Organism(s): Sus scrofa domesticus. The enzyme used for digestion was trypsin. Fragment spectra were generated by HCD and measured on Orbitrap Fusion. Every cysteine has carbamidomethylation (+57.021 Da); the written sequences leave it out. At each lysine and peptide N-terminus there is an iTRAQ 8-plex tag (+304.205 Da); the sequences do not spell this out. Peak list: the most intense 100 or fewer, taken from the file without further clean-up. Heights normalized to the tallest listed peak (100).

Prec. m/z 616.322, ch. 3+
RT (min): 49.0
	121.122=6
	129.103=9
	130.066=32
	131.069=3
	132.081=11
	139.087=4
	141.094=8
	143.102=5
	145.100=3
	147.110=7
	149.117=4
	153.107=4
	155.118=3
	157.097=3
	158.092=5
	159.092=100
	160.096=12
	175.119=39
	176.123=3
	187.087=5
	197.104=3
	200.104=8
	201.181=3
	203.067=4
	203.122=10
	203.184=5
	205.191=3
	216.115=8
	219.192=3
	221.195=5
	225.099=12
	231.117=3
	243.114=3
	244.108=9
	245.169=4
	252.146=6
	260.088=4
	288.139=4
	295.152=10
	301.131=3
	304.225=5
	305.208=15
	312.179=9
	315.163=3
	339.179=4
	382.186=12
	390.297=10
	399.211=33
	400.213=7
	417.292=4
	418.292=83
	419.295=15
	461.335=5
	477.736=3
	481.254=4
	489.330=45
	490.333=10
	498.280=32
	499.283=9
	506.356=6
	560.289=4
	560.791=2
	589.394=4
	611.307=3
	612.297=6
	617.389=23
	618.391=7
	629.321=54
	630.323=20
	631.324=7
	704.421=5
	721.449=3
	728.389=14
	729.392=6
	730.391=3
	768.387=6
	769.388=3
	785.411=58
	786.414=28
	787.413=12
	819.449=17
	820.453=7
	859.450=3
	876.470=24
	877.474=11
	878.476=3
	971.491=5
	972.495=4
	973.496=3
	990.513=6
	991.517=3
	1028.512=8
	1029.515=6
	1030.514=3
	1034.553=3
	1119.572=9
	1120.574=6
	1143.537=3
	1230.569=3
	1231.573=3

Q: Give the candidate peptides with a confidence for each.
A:
#1 LAQSN(deam)GWGVMVSHR (99%)

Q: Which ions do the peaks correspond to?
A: {"175.12": "y1 +R", "312.18": "y2 +H", "399.21": "y3 +S", "498.28": "y4 +V", "629.32": "y5 +M", "315.16": "y5^2", "728.39": "y6 +V", "785.41": "y7 +G", "971.49": "y8 +W", "1028.51": "y9 +G", "1143.54": "y10 +N(deam)", "1230.57": "y11 +S", "418.29": "b1 +L", "489.33": "b2 +A", "704.42": "b4 +QS", "819.45": "b5 +N(deam)", "876.47": "b6 +G", "1119.57": "b8 +WG", "158.09": "y1-17", "295.15": "y2-17", "382.19": "y3-17", "481.25": "y4-17", "611.31": "y5-18", "612.30": "y5-17", "768.39": "y7-17", "477.74": "y8-17^2", "859.45": "b6-17", "390.30": "a1", "461.34": "a2", "589.39": "a3", "129.10": "internal-GV-28", "157.10": "internal-GV", "197.10": "internal-SH-28", "200.10": "internal-AQ", "203.07": "internal-SN(deam)", "203.12": "internal-VM-28", "216.12": "internal-GW-28", "225.10": "internal-SH", "231.12": "internal-VM", "244.11": "internal-GW", "260.09": "internal-SN(deam)G", "288.14": "internal-GVM", "301.13": "internal-GWG", "159.09": "Imm-W", "121.12": "reporter ion", "160.10": "Imm-W M+1", "176.12": "y1 M+1", "400.21": "y3 M+1", "419.30": "b1 M+1", "490.33": "b2 M+1", "499.28": "y4 M+1", "630.32": "y5 M+1", "631.32": "y5 M+2", "729.39": "y6 M+1", "730.39": "y6 M+2", "769.39": "y7-17 M+1", "786.41": "y7 M+1", "787.41": "y7 M+2", "820.45": "b5 M+1", "877.47": "b6 M+1", "878.48": "b6 M+2", "972.50": "y8 M+1", "973.50": "y8 M+2", "1029.52": "y9 M+1", "1030.51": "y9 M+2", "1120.57": "b8 M+1", "1231.57": "y11 M+1"}

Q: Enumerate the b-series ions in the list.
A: b1, b2, b4, b5, b6 and b8.

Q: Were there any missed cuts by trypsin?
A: Missed cleavages: none.

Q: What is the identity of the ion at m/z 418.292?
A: m/z 418.292 is assigned as b1, that is, the first residue (L), charge 1+.